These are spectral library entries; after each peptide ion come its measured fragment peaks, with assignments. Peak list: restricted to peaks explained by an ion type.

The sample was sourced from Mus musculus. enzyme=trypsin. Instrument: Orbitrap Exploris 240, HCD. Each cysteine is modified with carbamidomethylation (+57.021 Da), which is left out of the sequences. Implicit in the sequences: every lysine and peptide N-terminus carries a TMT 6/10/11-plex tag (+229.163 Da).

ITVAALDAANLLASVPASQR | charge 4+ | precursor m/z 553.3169
- (984.578 | 5.6) (b8)
- (928.504 | 7.9) (y9)
- (913.539 | 15.1) (b7)
- (815.422 | 26.6) (y8)
- (798.513 | 9.2) (b6)
- (744.386 | 18.7) (y7)
- (685.432 | 82.5) (b5)
- (657.357 | 5.3) (y6)
- (614.397 | 66.7) (b4)
- (558.290 | 100.0) (y5)
- (543.361 | 30.4) (b3)
- (541.264 | 8.6) (y5-17)
- (515.367 | 5.9) (a3)
- (461.239 | 17.6) (y4)
- (444.295 | 16.5) (b2)
- (390.204 | 6.0) (y3)
- (372.145 | 4.7) (internal-DAAN)
- (343.247 | 7.1) (b1)
- (300.150 | 9.2) (internal-ALD)
- (279.649 | 22.5) (y5(2+))
- (257.120 | 4.9) (internal-AAN)
- (230.167 | 7.7) (tag ion)
- (229.115 | 10.1) (internal-LD)
- (228.130 | 4.4) (internal-NL)
- (200.136 | 5.0) (internal-NL-28)
- (187.069 | 5.7) (internal-DA)
- (186.084 | 6.2) (internal-AN)
- (175.116 | 10.7) (y1)
- (169.094 | 5.4) (internal-PA)
- (141.100 | 6.6) (internal-PA-28)
How sure: very strong

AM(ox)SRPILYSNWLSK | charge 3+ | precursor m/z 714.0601
- (1449.801 | 5.9) (y10)
- (1314.715 | 7.8) (b10-64)
- (1126.591 | 8.0) (y7)
- (963.530 | 11.8) (y6)
- (876.498 | 7.8) (y5)
- (847.474 | 9.9) (y12(2+)+i)
- (846.971 | 8.1) (y12(2+))
- (803.456 | 11.6) (y11(2+))
- (762.458 | 12.4) (y4)
- (693.061 | 100.0) (precursor-64(3+)+i)
- (692.727 | 58.1) (precursor-64(3+))
- (674.337 | 5.2) (b4-17)
- (576.383 | 29.7) (y3)
- (463.301 | 45.5) (y2)
- (376.270 | 16.4) (y1)
- (273.208 | 13.1) (a1)
- (230.166 | 30.0) (tag ion)
- (159.089 | 23.3) (imm. W)
- (136.074 | 9.6) (imm. Y)
How sure: very strong

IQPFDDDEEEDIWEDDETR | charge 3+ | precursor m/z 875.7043
- (1562.641 | 14.1) (b11)
- (1189.538 | 17.1) (b8)
- (1178.473 | 13.2) (y9)
- (1063.451 | 13.8) (y8)
- (1060.497 | 32.7) (b7)
- (950.368 | 69.1) (y7)
- (945.472 | 15.3) (b6)
- (830.440 | 35.9) (b5)
- (764.292 | 34.7) (y6)
- (715.421 | 19.9) (b4)
- (635.252 | 27.4) (y5)
- (590.200 | 16.1) (internal-PFDDD)
- (520.228 | 23.2) (y4)
- (475.174 | 7.7) (internal-PFDD)
- (471.306 | 100.0) (b2)
- (443.311 | 8.8) (a2)
- (405.203 | 18.4) (y3)
- (360.150 | 8.8) (internal-PFD)
- (343.249 | 23.8) (b1)
- (315.254 | 9.3) (a1)
- (276.162 | 24.5) (y2)
- (258.152 | 7.8) (y2-18)
- (245.073 | 11.1) (internal-DE)
- (231.058 | 7.8) (internal-DD)
- (230.166 | 37.0) (tag ion)
- (175.116 | 17.9) (y1)
- (159.089 | 28.5) (imm. W)
- (120.079 | 17.0) (imm. F)
How sure: very strong

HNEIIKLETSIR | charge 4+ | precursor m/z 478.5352
- (723.385 | 25.2) (b4)
- (718.397 | 28.0) (y6)
- (651.409 | 18.4) (y9(2+))
- (610.304 | 70.6) (b3)
- (605.316 | 47.1) (y5)
- (597.366 | 20.4) (b6(2+))
- (594.869 | 100.0) (y8(2+))
- (538.330 | 46.9) (y7(2+))
- (481.264 | 60.5) (b2)
- (476.275 | 53.7) (y4)
- (367.223 | 65.1) (b1)
- (305.656 | 50.5) (b3(2+))
- (241.136 | 37.2) (b2(2+))
- (230.166 | 72.1) (tag ion)
- (175.116 | 30.0) (y1)
How sure: very strong

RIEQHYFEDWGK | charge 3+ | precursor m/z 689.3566
- (1447.694 | 8.5) (b9)
- (1173.558 | 10.2) (y7)
- (1010.498 | 34.6) (y6)
- (893.501 | 28.9) (b5)
- (876.474 | 9.2) (b5-17)
- (865.506 | 25.7) (a5)
- (863.432 | 33.5) (y5)
- (845.421 | 9.7) (y5-18)
- (756.444 | 44.6) (b4)
- (739.418 | 37.8) (b4-17)
- (734.391 | 38.8) (y4)
- (728.450 | 12.4) (a4)
- (724.350 | 23.7) (b9(2+))
- (666.839 | 9.2) (b8(2+))
- (628.389 | 28.1) (b3)
- (619.367 | 73.3) (y3)
- (611.362 | 16.0) (b3-17)
- (602.315 | 10.2) (b7(2+))
- (600.394 | 7.0) (a3)
- (528.785 | 34.6) (b6(2+))
- (447.255 | 78.8) (b5(2+))
- (438.742 | 17.4) (b5-17(2+))
- (433.291 | 62.5) (y2)
- (386.266 | 9.1) (b1)
- (378.726 | 20.1) (b4(2+))
- (376.270 | 21.2) (y1)
- (314.698 | 12.2) (b3(2+))
- (230.167 | 40.0) (tag ion)
- (159.089 | 10.4) (imm. W)
- (136.074 | 47.6) (imm. Y)
- (120.079 | 15.2) (imm. F)
- (110.070 | 100.0) (imm. H)
How sure: very strong